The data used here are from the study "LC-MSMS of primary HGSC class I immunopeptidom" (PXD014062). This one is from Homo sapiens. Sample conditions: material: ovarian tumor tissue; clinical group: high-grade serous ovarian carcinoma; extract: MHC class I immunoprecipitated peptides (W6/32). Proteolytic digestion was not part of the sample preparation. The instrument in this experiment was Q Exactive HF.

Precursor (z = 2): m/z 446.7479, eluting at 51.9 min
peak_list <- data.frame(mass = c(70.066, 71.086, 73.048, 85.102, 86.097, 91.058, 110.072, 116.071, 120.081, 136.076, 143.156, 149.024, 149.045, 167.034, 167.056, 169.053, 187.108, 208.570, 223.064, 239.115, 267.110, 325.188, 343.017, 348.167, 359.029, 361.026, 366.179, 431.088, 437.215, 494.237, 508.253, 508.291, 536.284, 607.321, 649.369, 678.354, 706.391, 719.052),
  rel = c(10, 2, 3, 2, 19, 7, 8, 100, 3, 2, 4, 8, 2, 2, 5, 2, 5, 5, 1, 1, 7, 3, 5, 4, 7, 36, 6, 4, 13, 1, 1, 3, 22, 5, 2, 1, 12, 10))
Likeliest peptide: HEVAVLGAP (prob. 99%)
Formula: C40H65N11O12
Calculated mass: 891.4814 Da
Precursor error: -0.2 ppm
Explained intensity: 65%
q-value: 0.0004
Source protein: Interferon-induced transmembrane protein 3 (IFITM3, Q01628)
Location: 27-35
Measured neutral mass: 891.481 Da
Peak identities:
70.066,imm(P)
86.097,imm(L/I)
110.072,imm(H)
116.071,y1
187.108,y2
239.115,a2
267.110,b2
325.188,b6 2+
348.167,b3-H2O
366.179,b3
437.215,b4
508.291,a5
536.284,b5
649.369,b6
706.391,b7